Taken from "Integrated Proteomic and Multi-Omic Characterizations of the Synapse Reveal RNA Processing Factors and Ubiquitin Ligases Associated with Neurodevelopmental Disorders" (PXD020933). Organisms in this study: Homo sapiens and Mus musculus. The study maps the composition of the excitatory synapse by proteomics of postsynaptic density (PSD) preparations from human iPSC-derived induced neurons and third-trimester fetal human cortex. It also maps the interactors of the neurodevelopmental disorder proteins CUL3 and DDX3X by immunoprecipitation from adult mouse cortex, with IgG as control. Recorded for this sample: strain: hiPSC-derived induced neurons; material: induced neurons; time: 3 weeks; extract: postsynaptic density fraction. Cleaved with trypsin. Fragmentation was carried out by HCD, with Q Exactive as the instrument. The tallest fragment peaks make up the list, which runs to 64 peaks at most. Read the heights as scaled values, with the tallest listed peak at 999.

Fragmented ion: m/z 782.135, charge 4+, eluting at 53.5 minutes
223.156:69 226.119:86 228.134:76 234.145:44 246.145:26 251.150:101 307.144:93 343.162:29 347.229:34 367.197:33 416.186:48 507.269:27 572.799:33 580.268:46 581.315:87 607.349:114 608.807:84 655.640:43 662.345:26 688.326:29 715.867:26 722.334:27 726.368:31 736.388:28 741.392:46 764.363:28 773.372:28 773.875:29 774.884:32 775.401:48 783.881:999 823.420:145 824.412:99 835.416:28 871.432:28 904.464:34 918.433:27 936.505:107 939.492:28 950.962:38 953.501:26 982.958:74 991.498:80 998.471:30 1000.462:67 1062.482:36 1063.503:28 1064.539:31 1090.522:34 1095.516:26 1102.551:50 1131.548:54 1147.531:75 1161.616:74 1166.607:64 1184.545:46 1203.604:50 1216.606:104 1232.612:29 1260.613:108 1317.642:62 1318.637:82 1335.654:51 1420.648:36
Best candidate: HLANATTDLM(ox)KLDHEEEPQLSEPYLSK
Confidence in the match: strong, 90%
Elemental formula: C135H213N35O48S
Theoretical neutral mass: 3124.5023 Da
Explained intensity: 25%
Stretches of unproven order: H1-L2, A3-A5, T6-H14, P18-Q19, P23-Y24, S26-K27
Explained peaks: 823.420 y(7) | 607.349 y(5) | 936.505 y(8) | 251.150 b(2) | 581.315 y(10)++ | 1161.616 y(10) | 982.958 b(17)++ | 223.156 a(2) | 234.145 y(2) | 655.640 b(17)+++ | 347.229 y(3) | 572.799 y(10)-NH3++ | 774.884 y(13)++ | 736.388 y(6) | 918.433 b(16)++ | 507.269 b(5) | 1095.516 b(19)++